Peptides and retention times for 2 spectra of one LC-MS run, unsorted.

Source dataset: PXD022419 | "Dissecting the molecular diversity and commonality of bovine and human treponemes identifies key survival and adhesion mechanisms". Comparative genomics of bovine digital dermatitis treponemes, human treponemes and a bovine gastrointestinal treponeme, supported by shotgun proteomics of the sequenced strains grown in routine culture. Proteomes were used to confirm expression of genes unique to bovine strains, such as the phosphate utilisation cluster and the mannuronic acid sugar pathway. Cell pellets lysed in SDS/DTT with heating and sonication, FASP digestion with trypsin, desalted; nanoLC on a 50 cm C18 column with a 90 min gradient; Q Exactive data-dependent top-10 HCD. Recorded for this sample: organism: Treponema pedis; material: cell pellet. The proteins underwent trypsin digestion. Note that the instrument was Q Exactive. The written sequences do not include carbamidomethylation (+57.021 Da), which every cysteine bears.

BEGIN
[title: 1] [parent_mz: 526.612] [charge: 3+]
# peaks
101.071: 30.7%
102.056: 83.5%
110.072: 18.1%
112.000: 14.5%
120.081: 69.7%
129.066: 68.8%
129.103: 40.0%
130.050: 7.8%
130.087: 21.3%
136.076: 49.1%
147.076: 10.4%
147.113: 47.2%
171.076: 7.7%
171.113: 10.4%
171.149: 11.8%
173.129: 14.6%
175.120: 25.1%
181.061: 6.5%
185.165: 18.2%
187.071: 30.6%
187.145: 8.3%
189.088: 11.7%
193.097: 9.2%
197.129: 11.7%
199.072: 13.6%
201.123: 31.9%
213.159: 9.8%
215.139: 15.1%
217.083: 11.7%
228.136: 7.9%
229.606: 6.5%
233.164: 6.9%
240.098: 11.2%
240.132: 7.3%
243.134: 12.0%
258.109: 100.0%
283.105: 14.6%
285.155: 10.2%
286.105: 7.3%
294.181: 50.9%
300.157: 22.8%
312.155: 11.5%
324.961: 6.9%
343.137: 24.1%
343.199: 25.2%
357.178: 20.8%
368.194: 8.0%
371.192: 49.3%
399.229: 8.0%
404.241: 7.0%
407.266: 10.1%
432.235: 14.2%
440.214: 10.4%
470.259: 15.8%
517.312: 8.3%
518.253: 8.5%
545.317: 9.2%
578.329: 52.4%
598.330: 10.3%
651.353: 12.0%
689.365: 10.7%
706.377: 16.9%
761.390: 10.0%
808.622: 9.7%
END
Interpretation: AGEIVVSSEQGNLFK 99%
Peaks accounted for: 147.113 y1; 294.181 y2; 407.266 y3; 578.329 y5; 706.377 y6; 129.066 b2; 258.109 b3; 371.192 b4; 470.259 b5; 129.103 y1-H2O; 130.087 y1-NH3; 689.365 y6-NH3; 240.098 b3-H2O; 101.071 a2; 343.199 a4; 185.165 int(IV-CO); 187.071 int(GE); 189.088 int(SE-CO); 199.072 int(SE-H2O); 213.159 int(IV); 215.139 int(EI-CO); 217.083 int(SE); 228.136 int(NL); 243.134 int(EI); 285.155 int(GNL); 300.157 int(GEI); 102.056 E immonium; 120.081 F immonium
RT (min): 45.4

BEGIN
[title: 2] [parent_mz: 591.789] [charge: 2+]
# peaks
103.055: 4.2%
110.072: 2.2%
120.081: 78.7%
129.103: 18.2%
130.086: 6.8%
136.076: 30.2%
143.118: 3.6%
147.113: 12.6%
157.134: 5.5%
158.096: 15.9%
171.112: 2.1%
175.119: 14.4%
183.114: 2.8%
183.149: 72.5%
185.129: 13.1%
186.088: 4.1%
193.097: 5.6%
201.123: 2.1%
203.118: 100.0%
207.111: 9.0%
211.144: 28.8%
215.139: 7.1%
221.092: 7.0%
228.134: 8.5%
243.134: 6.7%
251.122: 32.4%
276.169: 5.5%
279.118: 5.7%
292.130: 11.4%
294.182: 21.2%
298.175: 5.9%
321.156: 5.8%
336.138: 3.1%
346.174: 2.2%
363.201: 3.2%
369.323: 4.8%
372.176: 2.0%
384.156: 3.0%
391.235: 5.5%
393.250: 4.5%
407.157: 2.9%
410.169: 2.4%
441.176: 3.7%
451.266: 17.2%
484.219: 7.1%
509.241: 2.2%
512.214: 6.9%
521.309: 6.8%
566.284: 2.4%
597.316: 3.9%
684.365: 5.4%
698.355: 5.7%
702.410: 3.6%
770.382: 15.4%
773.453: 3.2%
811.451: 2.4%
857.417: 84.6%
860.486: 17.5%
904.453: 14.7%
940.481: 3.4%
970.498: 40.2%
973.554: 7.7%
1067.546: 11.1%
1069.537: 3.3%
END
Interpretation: FMGYYGAVFK 99%
Peaks accounted for: 147.113 y1; 294.182 y2; 393.250 y3; 521.309 y5; 904.453 y8; 279.118 b2; 336.138 b3; 129.103 y1-H2O; 130.086 y1-NH3; 276.169 y2-H2O; 251.122 a2; 228.134 int(GAV); 292.130 int(YGA); 384.156 int(GYY); 441.176 int(GYYG); 120.081 F immonium; 136.076 Y immonium
Likely co-fragmented peptide: IPISGFDLYR, 2+, precursor 590.82. Ions: 175.119 y1; 211.144 b2; 451.266 y3; 770.382 y6; 857.417 y7; 970.498 y8
RT (min): 53.7